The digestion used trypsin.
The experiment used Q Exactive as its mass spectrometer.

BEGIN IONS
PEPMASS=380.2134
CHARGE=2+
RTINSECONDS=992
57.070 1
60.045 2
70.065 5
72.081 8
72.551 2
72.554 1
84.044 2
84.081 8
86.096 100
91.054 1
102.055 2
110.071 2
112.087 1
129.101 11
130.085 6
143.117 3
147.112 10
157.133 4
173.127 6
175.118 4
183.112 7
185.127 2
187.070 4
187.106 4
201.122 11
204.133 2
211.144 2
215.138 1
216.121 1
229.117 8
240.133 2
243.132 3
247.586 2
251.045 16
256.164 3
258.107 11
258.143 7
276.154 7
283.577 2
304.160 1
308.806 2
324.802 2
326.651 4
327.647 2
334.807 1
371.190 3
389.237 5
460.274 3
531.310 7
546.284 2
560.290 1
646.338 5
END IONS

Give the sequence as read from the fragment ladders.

The neutral mass calculated from the precursor m/z 380.2134 and charge 2+ is 758.412 Da.

y ions in order from the C-terminus, measured from water plus a proton (19.018):
y1 147.112: +128.094 = K
y2 276.154: +129.042 = E
y3 389.237: +113.083 = L/I
y4 460.274: +71.037 = A
y5 531.310: +71.036 = A
y6 646.338: +115.028 = D
From the last y ion to the intact peptide (MH+): 113.08 = L/I

The b ladder begins at 1.007 (a proton) and is read from the N-terminus:
b2 229.117: +228.110 = a gap, perhaps D + L/I, or E + V, or M + P
b4 371.190: +142.073 = perhaps A + A
Taking water and the last b ion from MH+ leaves 370.22 = an unassigned stretch

The matching peptide is LDAALEK; 758.417 Da is its calculated mass. The mass differences alone cannot distinguish L from I.

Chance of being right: 99%
Annotated peaks: imm(E-H2O) = 84.044, imm(K-NH3) = 84.081, imm(L/I) = 86.096, imm(E) = 102.055, y1-H2O = 129.101, y1-NH3 = 130.085, y1 = 147.112, internal AL-CO = 157.133, internal AL = 185.127, internal DA = 187.070, a2 = 201.122, internal LE-CO = 215.138, b2 = 229.117, internal LE = 243.132, internal AAL = 256.164, internal DAA = 258.107, y2-H2O = 258.143, y2 = 276.154, b4 = 371.190, y3 = 389.237, y4 = 460.274, y5 = 531.310, y6 = 646.338